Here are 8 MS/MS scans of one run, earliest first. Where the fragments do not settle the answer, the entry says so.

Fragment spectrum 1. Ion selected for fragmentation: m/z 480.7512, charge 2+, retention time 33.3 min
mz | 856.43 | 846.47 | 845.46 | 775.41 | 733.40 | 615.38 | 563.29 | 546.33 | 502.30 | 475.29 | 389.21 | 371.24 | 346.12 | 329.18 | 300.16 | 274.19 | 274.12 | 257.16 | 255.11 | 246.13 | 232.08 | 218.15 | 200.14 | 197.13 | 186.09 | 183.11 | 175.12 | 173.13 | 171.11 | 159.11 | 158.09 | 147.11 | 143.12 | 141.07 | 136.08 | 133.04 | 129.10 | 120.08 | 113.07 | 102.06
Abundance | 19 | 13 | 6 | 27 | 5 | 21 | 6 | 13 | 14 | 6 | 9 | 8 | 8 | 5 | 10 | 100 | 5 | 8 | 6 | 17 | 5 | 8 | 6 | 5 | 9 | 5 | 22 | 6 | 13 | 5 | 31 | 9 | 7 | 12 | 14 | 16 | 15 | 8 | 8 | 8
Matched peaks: imm C(cam) (133.04), a2 (158.09), y1 (175.12), b2 (186.09), internal AC(cam) (232.08), internal C(cam)I-CO (246.13), y2-NH3 (257.16), internal C(cam)I (274.12), y2 (274.19), b3 (346.12), y3 (389.21), y4 (502.30), y5 (615.38), y6 (775.41)
Candidates, best first: {"NAC(cam)IIDVR": 0.99}
Intensity explained: 56%
From protein: Coenzyme A disulfide reductase (TPE_2679, S6A585)
Residues: 466-473
Neutral mass: 959.488 Da

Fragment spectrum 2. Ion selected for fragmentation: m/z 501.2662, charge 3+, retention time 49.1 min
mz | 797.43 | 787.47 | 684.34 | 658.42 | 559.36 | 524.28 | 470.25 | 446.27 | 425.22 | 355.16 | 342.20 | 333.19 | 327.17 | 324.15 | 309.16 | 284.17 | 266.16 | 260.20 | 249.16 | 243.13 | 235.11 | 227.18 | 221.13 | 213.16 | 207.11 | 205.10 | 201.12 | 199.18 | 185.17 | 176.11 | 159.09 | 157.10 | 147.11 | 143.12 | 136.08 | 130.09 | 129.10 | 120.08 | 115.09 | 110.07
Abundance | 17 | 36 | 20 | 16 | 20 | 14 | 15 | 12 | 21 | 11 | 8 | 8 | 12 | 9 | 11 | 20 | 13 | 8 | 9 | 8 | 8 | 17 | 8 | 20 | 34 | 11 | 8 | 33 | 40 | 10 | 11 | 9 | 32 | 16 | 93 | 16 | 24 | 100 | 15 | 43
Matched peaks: imm H (110.07), y1-H2O (129.10), y1-NH3 (130.09), imm Y (136.08), y1 (147.11), imm W (159.09), y2-H2O (266.16), y2 (284.17), b4-NH3 (355.16), b5-H2O (425.22), y3 (470.25), b6-H2O (524.28), y5 (684.34), y6 (797.43)
Candidates, best first: {"QGSVAVYLDVWHK": 0.90}
Intensity explained: 42%
Neutral mass: 1500.777 Da

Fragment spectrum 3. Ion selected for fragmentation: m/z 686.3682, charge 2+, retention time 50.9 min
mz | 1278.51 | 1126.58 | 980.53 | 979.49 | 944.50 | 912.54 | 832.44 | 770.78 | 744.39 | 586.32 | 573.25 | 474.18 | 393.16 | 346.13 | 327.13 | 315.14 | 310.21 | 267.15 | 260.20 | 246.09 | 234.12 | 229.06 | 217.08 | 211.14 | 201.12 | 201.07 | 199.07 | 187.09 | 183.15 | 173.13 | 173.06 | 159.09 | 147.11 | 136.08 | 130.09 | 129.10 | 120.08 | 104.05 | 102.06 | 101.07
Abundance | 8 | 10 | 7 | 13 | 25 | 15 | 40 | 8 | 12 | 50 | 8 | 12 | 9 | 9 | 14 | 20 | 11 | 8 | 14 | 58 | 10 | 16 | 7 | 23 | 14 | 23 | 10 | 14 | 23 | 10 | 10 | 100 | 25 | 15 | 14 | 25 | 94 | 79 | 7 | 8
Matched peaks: a2 (101.07), y1-H2O (129.10), y1-NH3 (130.09), y1 (147.11), imm W (159.09), y2 (260.20), b3 (315.14), internal PGDG (327.13), y6 (586.32), y8 (744.39), y10 (944.50)
Candidates, best first: {"GAWISISAPGDGIK": 0.90}
Intensity explained: 35%
From protein: Dentilisin component prtP like protein (prtP, S6A8U2)
Residues: 405-418
Neutral mass: 1370.722 Da

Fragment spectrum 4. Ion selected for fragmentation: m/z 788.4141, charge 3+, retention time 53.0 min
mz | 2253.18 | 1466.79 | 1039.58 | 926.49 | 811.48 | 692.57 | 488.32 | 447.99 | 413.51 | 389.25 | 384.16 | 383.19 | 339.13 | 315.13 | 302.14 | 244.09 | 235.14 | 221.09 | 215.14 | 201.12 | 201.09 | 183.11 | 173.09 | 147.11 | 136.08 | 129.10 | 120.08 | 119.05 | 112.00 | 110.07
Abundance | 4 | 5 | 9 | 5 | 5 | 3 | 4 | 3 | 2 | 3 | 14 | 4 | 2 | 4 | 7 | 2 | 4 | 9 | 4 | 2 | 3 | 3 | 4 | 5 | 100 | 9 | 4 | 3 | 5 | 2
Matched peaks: imm H (110.07), y1-H2O (129.10), imm Y (136.08), y1 (147.11), internal TA (173.09), internal VT-H2O (183.11), internal AE (201.09), internal VT (201.12), b2 (221.09), internal NE (244.09), internal TAE (302.14), internal ANE (315.13), b3 (384.16), y3 (389.25), y4 (488.32), y7 (811.48), y8 (926.49), y9 (1039.58), y13 (1466.79)
Candidates, best first: {"YGYVTAEIANEIIDSHVVNKK": 0.90}
Intensity explained: 84%
From protein: Ferredoxin-like protein (TPE_0917, S5ZZ15)
Residues: 94-114
Neutral mass: 2362.220 Da

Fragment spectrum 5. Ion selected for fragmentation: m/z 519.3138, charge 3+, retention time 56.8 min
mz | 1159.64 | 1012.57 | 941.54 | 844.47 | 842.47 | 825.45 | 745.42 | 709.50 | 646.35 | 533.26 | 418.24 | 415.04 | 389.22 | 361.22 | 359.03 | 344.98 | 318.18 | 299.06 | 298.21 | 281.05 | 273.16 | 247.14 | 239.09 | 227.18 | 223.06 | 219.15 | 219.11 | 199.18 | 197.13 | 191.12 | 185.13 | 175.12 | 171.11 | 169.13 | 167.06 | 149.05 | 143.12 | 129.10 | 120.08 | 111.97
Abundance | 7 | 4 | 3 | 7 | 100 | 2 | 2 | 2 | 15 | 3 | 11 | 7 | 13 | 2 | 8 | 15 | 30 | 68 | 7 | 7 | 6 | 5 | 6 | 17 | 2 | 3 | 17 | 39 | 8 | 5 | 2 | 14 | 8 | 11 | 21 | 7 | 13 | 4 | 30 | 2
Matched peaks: imm F (120.08), internal AV-CO (143.12), internal VP-CO (169.13), internal AV (171.11), y1 (175.12), internal IA (185.13), internal FA-CO (191.12), internal VP (197.13), a2 (199.18), internal FA (219.11), internal VF-CO (219.15), b2 (227.18), internal VF (247.14), b3 (298.21), internal AVF (318.18), internal AVFA (389.22), y3 (418.24), y4 (533.26), y5 (646.35), y6 (745.42), y7-NH3 (825.45), y7 (842.47), y8 (941.54), y9 (1012.57), y10 (1159.64)
Candidates, best first: {"IIAVFAVPVLDKDR": 0.99}
Intensity explained: 69%
From protein: Methyl-accepting chemotaxis protein (TPE_1794, S6A0N4)
Residues: 176-189
Neutral mass: 1554.920 Da

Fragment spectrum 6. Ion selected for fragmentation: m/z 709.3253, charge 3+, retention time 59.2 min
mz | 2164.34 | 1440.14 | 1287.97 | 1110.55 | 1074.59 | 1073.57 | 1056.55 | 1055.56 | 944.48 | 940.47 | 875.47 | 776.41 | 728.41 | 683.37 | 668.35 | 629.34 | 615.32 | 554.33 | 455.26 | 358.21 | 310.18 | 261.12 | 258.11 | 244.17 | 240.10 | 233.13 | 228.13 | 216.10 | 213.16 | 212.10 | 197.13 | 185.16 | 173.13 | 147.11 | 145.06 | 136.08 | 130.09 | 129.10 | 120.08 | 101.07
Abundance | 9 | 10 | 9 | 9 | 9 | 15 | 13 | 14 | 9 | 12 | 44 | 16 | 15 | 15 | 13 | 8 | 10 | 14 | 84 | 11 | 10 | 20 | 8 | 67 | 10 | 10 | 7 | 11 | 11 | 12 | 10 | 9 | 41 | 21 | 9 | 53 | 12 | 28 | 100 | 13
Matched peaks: imm F (120.08), y1-H2O (129.10), y1-NH3 (130.09), imm Y (136.08), b2 (145.06), y1 (147.11), b3 (216.10), y2 (310.18), y5 (668.35), y7 (944.48)
Candidates, best first: {"SGAFSAGGYDGDPYILMNYK": 0.90}
Intensity explained: 33%
From protein: Oligopeptidase F (pepF, S5ZZB5)
Residues: 368-387
Neutral mass: 2124.954 Da
Looks chimeric with: VPFRDIFPTIEQEVPNPK [z=3] - b2 (197.13), y2 (244.17), y3 (358.21), y4 (455.26), y5 (554.33), b5 (615.32), y6 (683.37), b6 (728.41), y8 (940.47)

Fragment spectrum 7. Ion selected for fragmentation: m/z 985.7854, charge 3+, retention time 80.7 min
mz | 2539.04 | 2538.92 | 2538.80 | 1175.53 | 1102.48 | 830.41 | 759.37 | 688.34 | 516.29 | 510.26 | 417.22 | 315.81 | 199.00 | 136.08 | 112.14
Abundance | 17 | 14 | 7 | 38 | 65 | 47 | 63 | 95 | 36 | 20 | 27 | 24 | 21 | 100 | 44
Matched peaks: imm Y (136.08), y3 (417.22), b5-NH3 (510.26), y4 (516.29), y6 (688.34), y7 (759.37), y8 (830.41), y11 (1175.53)
Candidates, best first: {"LEGINMSEVEYIIEC(cam)SEEAAGDVNQR": 0.60}
Neutral mass: 2954.334 Da

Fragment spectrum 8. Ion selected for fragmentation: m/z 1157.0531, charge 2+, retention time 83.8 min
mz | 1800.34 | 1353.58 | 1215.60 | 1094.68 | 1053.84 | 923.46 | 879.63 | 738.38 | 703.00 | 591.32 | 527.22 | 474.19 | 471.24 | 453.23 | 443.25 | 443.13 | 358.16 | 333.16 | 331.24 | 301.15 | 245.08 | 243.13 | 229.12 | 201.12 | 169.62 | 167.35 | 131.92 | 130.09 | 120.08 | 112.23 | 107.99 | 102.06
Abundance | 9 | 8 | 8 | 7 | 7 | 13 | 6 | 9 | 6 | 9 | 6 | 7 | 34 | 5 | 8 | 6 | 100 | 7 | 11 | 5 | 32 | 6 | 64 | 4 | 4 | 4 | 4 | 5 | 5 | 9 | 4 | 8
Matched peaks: imm E (102.06), imm F (120.08), y1-NH3 (130.09), a2 (201.12), b2 (229.12), internal EL (243.13), internal DE (245.08), y3 (331.24), internal AFN (333.16), b3 (358.16), y4-NH3 (443.25), b4-H2O (453.23), b4 (471.24), y5 (591.32), y6 (738.38), y8 (923.46)
Candidates, best first: {"LDELIDEDTQAFNAFMEALK": 0.90}
Intensity explained: 76%
From protein: Formiminotransferase-cyclodeaminase (TPE_0399, S5ZS57)
Residues: 77-96
Neutral mass: 2312.092 Da

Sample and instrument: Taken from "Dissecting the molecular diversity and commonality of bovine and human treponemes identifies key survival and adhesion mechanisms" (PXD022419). Conditions of this sample: organism: Treponema pedis; material: cell pellet. Protein cleavage by trypsin. Spectrometer: Q Exactive.